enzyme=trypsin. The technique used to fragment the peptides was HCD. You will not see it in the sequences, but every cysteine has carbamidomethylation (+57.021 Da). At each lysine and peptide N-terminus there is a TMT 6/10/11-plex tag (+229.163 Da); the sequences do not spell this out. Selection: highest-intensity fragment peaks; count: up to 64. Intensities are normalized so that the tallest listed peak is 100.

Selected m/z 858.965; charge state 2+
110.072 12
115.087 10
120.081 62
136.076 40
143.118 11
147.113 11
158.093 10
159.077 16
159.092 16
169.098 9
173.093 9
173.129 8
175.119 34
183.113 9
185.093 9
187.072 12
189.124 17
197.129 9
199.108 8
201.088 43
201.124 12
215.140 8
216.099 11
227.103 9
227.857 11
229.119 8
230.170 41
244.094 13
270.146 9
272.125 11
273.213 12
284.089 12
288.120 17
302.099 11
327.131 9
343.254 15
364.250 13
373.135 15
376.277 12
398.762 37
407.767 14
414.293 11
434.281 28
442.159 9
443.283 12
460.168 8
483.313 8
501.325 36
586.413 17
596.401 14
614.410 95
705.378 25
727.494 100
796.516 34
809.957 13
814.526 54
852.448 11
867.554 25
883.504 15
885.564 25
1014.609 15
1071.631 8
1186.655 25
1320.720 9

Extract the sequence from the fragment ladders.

With m/z 858.965 and charge 2+, the precursor has a neutral mass of 1715.915 Da.

The b-ion series, read from the N-terminus, with a start of 1.007 (one proton):
b1 343.254: +342.247 = L/I with the terminal +229.16
b2 414.293: +71.039 = A
b3 501.325: +87.032 = S
b4 614.410: +113.085 = L/I
b5 727.494: +113.084 = L/I
b6 814.526: +87.032 = S
b7 885.564: +71.038 = A
b8 1014.609: +129.045 = E
b9 1071.631: +57.022 = G
b10 1186.655: +115.024 = D
The last b ion falls 512.26 short of MH+ minus water, which corresponds to residues left unassigned

The steps fix LASLLSAEGD(512.26 Da), where a mass stands for residues that they leave open. Mass does not tell L from I, so L stands for either.

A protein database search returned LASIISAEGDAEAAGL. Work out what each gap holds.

512.26 = AEAAGL (calculated 512.259)
Total: 1715.914 Da calculated, 1715.915 Da from the precursor.

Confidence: 0.99
Interpreted peaks:
189.124: y2
230.170: tag ion
244.094: internal GDA
272.125: internal AEA
284.089: internal EGD-H2O
288.120: internal SAE
302.099: internal EGD
343.254: b1
373.135: internal AEGD
414.293: b2
483.313: b3-H2O
501.325: b3
586.413: a4
596.401: b4-H2O
614.410: b4
727.494: b5
796.516: b6-H2O
814.526: b6
867.554: b7-H2O
885.564: b7
1014.609: b8
1071.631: b9
1186.655: b10